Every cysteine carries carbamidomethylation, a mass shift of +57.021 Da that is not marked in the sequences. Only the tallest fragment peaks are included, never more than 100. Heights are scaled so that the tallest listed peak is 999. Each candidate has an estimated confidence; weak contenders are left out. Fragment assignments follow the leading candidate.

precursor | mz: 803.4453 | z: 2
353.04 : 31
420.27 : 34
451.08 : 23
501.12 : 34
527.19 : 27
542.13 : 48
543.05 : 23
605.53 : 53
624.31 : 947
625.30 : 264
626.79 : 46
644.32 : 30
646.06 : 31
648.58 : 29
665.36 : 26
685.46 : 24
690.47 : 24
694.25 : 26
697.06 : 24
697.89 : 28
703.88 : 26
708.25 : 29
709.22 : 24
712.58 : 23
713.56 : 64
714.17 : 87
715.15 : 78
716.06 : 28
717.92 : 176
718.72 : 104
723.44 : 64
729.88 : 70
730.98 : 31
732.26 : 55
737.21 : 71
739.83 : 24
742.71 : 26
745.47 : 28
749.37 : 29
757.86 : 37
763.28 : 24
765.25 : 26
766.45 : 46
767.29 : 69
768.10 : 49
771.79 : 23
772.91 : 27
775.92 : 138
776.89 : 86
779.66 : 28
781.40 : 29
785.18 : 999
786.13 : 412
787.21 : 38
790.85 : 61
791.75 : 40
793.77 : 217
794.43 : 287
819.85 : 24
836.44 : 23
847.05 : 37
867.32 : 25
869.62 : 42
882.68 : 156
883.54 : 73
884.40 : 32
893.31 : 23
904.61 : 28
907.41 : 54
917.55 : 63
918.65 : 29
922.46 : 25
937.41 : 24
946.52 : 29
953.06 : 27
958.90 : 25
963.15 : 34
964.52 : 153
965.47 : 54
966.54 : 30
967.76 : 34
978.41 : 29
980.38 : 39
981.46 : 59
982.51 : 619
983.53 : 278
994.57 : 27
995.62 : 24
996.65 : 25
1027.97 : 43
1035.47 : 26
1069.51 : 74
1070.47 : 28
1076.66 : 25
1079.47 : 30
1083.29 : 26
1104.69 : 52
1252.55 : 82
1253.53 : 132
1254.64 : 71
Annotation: 527.19 [y5], 624.31 [y6], 625.30 [y6 isotope], 723.44 [y7], 794.43 [precursor-H2O++], 836.44 [y8], 946.52 [y9-H2O], 964.52 [y9], 982.51 [b10], 983.53 [b10 isotope], 1035.47 [y10]
Best candidate: IADLASAQLVPPPKAD
Confidence: very likely, 90%
Mods: none; Calculated mass: 1604.8774 Da; Mass error: -0.8 ppm; Share of listed intensity explained: 33%; Bonds covered: 6 of 15; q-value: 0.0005; Protein's organism: Chlamydomonas reinhardtii; Observed mass: 1604.876 Da; Residues the ladder does not order: I1-S6, P12-D16

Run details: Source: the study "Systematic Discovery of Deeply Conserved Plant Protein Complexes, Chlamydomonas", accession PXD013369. The sample originates from Chlamydomonas reinhardtii. Experimental condition: run type: fraction series; strain: UTEX 2337 (cell wall-less); material: whole cells; extract: nuclear extract (CelLytic PN kit); method: size exclusion fractionation (BioSep-SEC-s4000), Orbitrap Fusion; fraction: 14. The proteins had been digested by trypsin. Low-resolution MS/MS; allow 0.5 m/z on fragment masses.